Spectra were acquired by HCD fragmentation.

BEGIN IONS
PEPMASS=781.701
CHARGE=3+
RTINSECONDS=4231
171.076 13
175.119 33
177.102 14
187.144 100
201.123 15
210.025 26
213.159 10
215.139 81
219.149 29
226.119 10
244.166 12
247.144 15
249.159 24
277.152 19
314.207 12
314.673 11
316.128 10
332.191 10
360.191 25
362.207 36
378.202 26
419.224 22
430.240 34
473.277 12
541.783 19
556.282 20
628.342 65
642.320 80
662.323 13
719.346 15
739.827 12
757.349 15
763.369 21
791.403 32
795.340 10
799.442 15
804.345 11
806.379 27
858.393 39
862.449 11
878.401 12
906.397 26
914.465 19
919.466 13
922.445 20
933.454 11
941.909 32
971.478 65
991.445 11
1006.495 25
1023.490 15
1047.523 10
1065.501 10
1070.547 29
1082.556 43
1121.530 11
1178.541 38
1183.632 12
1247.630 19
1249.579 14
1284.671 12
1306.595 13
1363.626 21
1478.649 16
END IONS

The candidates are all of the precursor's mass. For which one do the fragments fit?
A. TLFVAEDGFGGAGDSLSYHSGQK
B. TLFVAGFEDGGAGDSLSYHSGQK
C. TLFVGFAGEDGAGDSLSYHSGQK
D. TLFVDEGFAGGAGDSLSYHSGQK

The answer is B.

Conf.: 0.99
Fragment matches: a2 187.144 | b2 215.139 | y3 332.191 | b3 362.207 | y4 419.224 | y5 556.282 | y6 719.346 | y15++ 739.827 | y16-H2O++ 795.340 | y16++ 804.345 | y7 806.379 | y18++ 906.397 | y8 919.466 | y19++ 941.909 | y20++ 991.445 | y9 1006.495 | y10 1121.530 | y11 1178.541 | y12 1249.579 | y13 1306.595 | y14 1363.626 | y15 1478.649